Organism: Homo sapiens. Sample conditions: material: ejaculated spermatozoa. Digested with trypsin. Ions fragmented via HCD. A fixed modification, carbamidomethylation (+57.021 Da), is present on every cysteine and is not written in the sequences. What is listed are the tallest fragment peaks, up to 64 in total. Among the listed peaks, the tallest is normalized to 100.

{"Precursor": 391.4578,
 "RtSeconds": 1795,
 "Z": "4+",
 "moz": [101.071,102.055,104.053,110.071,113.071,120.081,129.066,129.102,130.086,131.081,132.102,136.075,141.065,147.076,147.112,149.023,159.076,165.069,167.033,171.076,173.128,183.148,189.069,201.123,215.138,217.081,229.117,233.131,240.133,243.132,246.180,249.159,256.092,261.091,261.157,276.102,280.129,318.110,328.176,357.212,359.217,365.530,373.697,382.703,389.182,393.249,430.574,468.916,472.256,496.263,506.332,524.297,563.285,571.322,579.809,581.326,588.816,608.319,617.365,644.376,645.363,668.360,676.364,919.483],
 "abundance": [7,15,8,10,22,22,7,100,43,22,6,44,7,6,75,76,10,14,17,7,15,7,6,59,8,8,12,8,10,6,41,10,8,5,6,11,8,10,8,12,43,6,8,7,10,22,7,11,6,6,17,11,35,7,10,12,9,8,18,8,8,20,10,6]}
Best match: GTDLEKDKIGMEVK
Chance of being right: 0.99
Calculated monoisotopic mass: 1561.8022 Da | Explained intensity: 42% | Bond coverage: 9 of 13 | Protein's organism: Homo sapiens | Residues the ladder does not order: G1-T2, D7-K8, G10-E12
Matched peaks: y1 147.112; y2 246.180; y5 563.285; y6 676.364; y8 919.483; y9^2+ 524.297; y10^2+ 588.816; y11^2+ 645.363; y11^3+ 430.574; y12^3+ 468.916; b2 159.076; y1-18 129.102; y1-17 130.086; y3-18 357.212; y10-18^2+ 579.809; b2-18 141.065; b3-18 256.092; a2 131.081; internal GME 318.110; immonium E 102.055; immonium M 104.053